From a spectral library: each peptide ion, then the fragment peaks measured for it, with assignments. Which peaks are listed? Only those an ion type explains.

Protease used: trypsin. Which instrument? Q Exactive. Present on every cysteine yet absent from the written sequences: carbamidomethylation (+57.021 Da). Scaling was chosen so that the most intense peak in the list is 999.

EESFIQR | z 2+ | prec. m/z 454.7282
101.071 126 imm. Q
102.055 436 a1
120.081 999 imm. F
175.119 679 y1
207.114 424 internal SF-CO
231.098 265 a2
235.108 71 internal SF
241.082 142 b2-H2O
286.151 345 y2-NH3
303.178 505 y2
399.234 99 y3-NH3
416.261 699 y3
563.329 262 y4
650.362 692 y5
Confidence in the match: firm, 98%

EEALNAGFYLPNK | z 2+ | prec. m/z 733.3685
102.055 86 a1
120.081 119 imm. F
129.066 35 internal AG
129.102 148 y1-H2O
130.086 41 y1-NH3
136.076 202 imm. Y
147.112 70 y1
157.133 73 internal AL-CO
158.092 28 internal NA-CO
184.107 43 internal PN-CO
185.128 49 internal AL
186.087 73 internal NA
201.087 32 internal EA
212.103 225 internal PN
228.134 81 internal LN
231.096 204 a2
241.081 177 b2-H2O
243.109 43 internal NAG
243.144 17 y2-H2O
244.129 49 y2-NH3
259.092 296 b2
261.155 199 y2
276.133 39 internal AGF
299.171 52 internal ALN
312.118 185 b3-H2O
330.128 205 b3
340.197 68 y3-H2O
341.180 114 y3-NH3
358.207 999 y3
368.160 74 internal GFY
390.177 51 internal NAGF
425.203 30 b4-H2O
439.195 30 internal AGFY
471.292 159 y4
540.232 18 b5-NH3
610.282 83 b6-H2O
634.355 61 y5
781.429 17 y6
838.444 134 y7
909.477 70 y8
1006.490 20 y9-NH3
1023.525 81 y9
Confidence in the match: firm, 99%

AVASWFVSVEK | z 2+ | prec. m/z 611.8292
102.055 38 imm. E
120.081 151 imm. F
129.102 180 y1-H2O
131.081 44 internal AS-CO
143.118 999 a2
147.113 138 y1
159.077 51 internal AS
159.092 265 imm. W
159.113 47 internal VS-CO
171.113 579 b2
187.108 64 internal VS
219.150 22 internal FV-CO
242.150 84 b3
246.125 70 internal SW-CO
247.144 43 internal FV
258.144 139 y2-H2O
274.119 133 internal SW
276.155 101 y2
327.146 100 internal ASW-H2O
345.155 59 internal ASW
375.224 68 y3
421.188 71 internal SWF
462.257 222 y4
492.222 53 internal ASWF
561.324 128 y5
708.396 192 y6
981.500 82 y8
1052.542 134 y9
Confidence in the match: firm, 99%

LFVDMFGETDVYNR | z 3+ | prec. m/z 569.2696
120.079 999 imm. F
136.076 321 imm. Y
175.119 304 y1
187.072 115 internal GE
187.109 83 internal VD-CO
215.102 56 internal VD
217.082 61 internal TD
233.165 370 a2
261.160 127 b2
272.136 128 y2-NH3
362.173 131 internal FVD
452.226 563 y3
551.294 805 y4
666.320 549 y5
767.370 276 y6
935.422 152 y8-H2O
936.414 112 y8-NH3
953.429 340 y8
1082.489 118 y9-H2O
Confidence in the match: firm, 99%

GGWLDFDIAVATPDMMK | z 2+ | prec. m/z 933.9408
120.080 119 imm. F
129.101 38 y1-H2O
147.113 53 y1
159.091 999 imm. W
171.113 46 internal AV
185.092 61 internal PD-CO
213.086 155 internal PD
229.118 46 internal LD
244.107 145 internal GW
278.150 35 y2
301.128 297 b3
344.127 199 internal PDM
378.127 58 internal DFD
386.219 42 a4
409.191 171 y3
414.212 53 b4
491.208 43 internal LDFD
524.216 34 y4
621.270 486 y5
722.322 87 y6
793.356 86 y7
892.426 61 y8
963.455 111 y9
Confidence in the match: firm, 98%

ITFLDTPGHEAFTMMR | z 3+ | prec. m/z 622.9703
110.072 423 imm. H
120.081 999 imm. F
175.120 171 y1
187.145 212 a2
197.129 183 b2-H2O
215.139 155 b2
756.351 251 y6
885.383 231 y7
1022.444 210 y8
1079.482 151 y9
1176.527 901 y10
1277.576 103 y11
Confidence in the match: firm, 99%